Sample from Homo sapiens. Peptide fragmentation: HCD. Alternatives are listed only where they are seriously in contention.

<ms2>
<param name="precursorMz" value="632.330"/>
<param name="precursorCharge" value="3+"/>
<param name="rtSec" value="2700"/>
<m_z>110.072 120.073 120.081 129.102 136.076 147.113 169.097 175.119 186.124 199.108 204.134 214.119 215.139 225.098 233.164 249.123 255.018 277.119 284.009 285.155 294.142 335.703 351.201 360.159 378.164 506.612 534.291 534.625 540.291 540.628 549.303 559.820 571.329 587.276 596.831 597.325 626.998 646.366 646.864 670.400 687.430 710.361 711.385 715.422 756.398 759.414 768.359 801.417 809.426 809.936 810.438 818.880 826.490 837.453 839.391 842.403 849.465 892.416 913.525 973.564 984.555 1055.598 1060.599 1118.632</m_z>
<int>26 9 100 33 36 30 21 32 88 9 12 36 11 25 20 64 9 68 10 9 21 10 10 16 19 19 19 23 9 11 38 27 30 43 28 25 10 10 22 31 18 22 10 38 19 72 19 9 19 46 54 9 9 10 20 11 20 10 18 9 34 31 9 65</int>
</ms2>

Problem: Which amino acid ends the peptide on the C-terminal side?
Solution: Arginine, symbol R.

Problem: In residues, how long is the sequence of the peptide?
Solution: The peptide is 18 residues long.

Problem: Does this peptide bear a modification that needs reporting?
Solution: Modifications to report: none.

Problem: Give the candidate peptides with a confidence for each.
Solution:
  FETPEVHAGTGVVGNKPR, firm

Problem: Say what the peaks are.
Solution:
* 120.08 = imm. F
* 759.41 = y15 2+
* 277.12 = b2
* 249.12 = a2
* 810.44 = y16 2+ 13C
* 809.94 = y16 2+
* 984.56 = y10
* 175.12 = y1
* 670.40 = y6
* 1055.60 = y11
* 571.33 = y5
* 596.83 = y12 2+
* 110.07 = imm. H
* 378.16 = b3
* 506.61 = y15 3+
* 360.16 = b3-H2O
* 540.63 = y16 3+ 13C
* 335.70 = y6 2+
* 646.37 = y13 2+
* 801.42 = y16-NH3 2+
* 826.49 = y8
* 540.29 = y16 3+